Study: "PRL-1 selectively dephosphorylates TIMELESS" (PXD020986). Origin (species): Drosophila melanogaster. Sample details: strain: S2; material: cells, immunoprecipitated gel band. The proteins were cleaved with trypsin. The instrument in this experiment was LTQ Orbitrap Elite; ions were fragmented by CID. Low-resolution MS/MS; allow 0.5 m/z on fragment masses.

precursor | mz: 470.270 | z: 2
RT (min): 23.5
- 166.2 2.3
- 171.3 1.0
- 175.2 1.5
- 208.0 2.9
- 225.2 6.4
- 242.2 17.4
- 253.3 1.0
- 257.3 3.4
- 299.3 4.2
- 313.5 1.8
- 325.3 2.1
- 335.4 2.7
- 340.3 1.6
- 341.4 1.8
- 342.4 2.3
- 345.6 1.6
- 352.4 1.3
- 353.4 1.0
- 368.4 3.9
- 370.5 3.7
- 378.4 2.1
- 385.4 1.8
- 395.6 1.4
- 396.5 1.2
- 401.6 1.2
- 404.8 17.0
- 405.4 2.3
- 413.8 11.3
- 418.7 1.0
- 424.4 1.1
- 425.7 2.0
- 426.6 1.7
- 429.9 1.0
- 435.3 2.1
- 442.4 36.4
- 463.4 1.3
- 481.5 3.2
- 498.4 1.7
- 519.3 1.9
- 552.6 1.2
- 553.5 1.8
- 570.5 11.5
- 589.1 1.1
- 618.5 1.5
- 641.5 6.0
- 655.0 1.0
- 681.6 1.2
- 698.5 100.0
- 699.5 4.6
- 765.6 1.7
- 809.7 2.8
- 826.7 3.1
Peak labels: 442.4 y(4), 570.5 y(5) +Q, 641.5 y(6) +A, 698.5 y(7) +G, 826.7 y(8) +Q, 413.8 y(8)++, 242.2 b(2) +IQ, 299.3 b(3) +G, 370.5 b(4) +A, 257.3 y(2)-NH3, 225.2 b(2)-NH3, 481.5 b(5)-NH3, 342.4 a(4), 699.5 y(7) iso1
Candidate sequences:
#1 IQGAQPAVR: very high
Mods: none; Monoisotopic mass: 938.5298 Da; Share of listed intensity explained: 73%; Taxon: Drosophila melanogaster; Neutral mass: 938.525 Da